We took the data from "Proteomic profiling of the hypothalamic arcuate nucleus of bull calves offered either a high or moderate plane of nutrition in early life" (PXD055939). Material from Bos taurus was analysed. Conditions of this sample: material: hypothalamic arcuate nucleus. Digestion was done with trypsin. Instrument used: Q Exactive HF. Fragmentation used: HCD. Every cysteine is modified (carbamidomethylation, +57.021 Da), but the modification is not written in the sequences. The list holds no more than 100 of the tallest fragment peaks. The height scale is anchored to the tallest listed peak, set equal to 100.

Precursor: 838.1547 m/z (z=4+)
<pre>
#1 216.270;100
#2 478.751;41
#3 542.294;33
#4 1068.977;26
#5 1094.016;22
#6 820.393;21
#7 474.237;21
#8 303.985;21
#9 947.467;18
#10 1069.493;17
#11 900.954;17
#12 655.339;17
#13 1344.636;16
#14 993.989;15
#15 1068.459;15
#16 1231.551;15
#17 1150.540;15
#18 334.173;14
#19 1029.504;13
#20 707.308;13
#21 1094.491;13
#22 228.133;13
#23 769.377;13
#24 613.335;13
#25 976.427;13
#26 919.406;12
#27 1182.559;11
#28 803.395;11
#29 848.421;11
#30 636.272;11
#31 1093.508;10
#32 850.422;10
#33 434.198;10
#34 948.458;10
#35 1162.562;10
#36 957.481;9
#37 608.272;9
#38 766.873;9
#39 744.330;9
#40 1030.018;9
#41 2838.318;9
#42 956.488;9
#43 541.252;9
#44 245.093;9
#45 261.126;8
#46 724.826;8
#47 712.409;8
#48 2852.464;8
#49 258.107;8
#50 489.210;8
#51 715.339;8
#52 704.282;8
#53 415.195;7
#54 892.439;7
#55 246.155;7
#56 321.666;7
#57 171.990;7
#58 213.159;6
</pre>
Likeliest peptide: VQALNDAGFAPEPAAVM[Oxidation]GHSGEDLPM[Oxidation]VAPGNVR (60%)
Neutral mass: 3348.590 Da
Fragment assignments: b2 at 228.133 | y9 2+ at 478.751 | y5 at 542.294 | y6 at 613.335 | y7 at 712.409 | b8 at 769.377 | y9 at 956.488 | y19-NH3 2+ at 976.427